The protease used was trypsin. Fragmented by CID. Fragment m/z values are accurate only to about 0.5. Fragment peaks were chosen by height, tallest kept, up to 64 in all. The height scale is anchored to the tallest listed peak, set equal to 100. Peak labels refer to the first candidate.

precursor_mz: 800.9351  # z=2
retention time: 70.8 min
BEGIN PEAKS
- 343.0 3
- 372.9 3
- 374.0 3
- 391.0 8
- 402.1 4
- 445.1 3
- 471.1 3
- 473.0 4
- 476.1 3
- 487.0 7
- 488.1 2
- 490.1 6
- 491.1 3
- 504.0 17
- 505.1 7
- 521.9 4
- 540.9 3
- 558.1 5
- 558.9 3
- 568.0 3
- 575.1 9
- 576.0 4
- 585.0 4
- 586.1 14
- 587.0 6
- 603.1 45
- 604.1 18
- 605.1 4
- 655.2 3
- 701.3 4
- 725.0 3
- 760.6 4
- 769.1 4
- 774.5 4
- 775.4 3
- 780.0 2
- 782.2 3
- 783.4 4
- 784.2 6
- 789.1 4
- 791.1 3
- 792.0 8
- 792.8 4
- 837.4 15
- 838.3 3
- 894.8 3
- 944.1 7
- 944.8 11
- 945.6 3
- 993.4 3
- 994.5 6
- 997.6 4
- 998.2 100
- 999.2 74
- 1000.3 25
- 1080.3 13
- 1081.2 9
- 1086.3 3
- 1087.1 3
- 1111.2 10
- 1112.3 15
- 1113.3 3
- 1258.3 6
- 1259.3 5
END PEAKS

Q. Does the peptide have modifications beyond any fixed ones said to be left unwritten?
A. None.

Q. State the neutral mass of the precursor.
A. 1599.856 Da. Working: subtract the proton mass 1.00728 from the m/z, then multiply by 2.

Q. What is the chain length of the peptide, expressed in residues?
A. Residue count: 15.

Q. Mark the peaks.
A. 343.0 b_3; 402.1 y_4; 473.0 b_4-NH3; 490.1 b_4; 568.0 y_6-H2O; 575.1 a_5; 585.0 b_5-H2O; 586.1 y_6 or b_5-NH3; 603.1 b_5; 604.1 b_5 M+1; 701.3 y_7; 998.2 y_10; 999.2 y_10 M+1; 1086.3 b_10; 1111.2 y_11; 1258.3 y_12; 1259.3 y_12 M+1

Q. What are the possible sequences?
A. VNEFLPAEDAIAAIK, probability 99%

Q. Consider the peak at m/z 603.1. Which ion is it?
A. Peak at m/z 603.1, assigned b_5: the first 5 residues (VNEFL), charge 1+.

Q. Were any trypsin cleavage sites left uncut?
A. No missed sites.

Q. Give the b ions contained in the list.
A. b3, b4, b5 and b10.